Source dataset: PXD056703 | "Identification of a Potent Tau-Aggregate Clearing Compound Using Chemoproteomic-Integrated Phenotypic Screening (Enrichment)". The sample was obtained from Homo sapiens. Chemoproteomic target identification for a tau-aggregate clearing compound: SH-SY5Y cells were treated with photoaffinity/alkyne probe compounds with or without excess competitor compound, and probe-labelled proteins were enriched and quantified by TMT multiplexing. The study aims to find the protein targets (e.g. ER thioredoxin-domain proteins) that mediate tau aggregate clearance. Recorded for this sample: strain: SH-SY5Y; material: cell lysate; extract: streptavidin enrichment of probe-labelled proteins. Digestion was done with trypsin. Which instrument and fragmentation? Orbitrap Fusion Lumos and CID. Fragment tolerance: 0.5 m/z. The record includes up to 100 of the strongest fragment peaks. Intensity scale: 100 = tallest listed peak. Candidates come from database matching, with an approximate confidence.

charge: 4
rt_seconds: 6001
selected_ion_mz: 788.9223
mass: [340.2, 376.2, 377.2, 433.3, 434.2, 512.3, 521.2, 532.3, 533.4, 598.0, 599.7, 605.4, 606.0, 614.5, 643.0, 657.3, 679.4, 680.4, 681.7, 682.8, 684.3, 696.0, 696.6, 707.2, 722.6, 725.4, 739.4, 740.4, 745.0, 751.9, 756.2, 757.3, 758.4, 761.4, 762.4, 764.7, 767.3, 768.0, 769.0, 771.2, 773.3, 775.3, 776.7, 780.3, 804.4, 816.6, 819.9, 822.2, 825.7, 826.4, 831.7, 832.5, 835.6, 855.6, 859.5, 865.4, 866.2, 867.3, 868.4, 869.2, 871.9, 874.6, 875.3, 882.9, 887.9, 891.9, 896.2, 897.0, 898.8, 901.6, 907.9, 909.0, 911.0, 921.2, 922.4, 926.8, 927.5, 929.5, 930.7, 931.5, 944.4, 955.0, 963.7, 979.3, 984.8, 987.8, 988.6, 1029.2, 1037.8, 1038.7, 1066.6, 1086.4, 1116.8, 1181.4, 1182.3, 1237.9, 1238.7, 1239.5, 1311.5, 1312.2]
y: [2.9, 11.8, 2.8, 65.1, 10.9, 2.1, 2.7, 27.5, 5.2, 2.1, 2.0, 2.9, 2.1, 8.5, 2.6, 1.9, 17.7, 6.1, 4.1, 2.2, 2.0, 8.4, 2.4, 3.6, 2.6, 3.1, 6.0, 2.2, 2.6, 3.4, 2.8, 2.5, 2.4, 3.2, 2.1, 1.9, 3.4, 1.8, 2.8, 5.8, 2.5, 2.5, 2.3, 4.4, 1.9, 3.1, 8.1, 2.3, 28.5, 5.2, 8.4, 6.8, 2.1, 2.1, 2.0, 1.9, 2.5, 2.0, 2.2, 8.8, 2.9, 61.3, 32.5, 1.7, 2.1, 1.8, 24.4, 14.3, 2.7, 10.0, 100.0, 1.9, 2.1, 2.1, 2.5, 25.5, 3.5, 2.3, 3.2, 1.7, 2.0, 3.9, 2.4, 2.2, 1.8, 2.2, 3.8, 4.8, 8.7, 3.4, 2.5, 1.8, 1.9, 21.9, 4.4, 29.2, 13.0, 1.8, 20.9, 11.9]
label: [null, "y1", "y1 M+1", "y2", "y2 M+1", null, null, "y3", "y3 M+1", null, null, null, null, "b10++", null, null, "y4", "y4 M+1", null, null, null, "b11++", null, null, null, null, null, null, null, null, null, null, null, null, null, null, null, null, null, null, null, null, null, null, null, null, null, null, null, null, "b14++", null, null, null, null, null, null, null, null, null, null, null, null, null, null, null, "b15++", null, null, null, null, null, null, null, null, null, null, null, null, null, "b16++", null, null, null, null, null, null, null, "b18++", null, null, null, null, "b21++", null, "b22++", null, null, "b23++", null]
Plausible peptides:
* K[TMT6plex]YGGPPPDSVYSGQQPSVGTEIFVGK[TMT6plex] | 0.80
* [TMT6plex]-KYGGPPPDSVYSGQQPSVGTEIFVGK[TMT6plex] | 0.20
Same sequence; the site is what is uncertain.
Species: Homo sapiens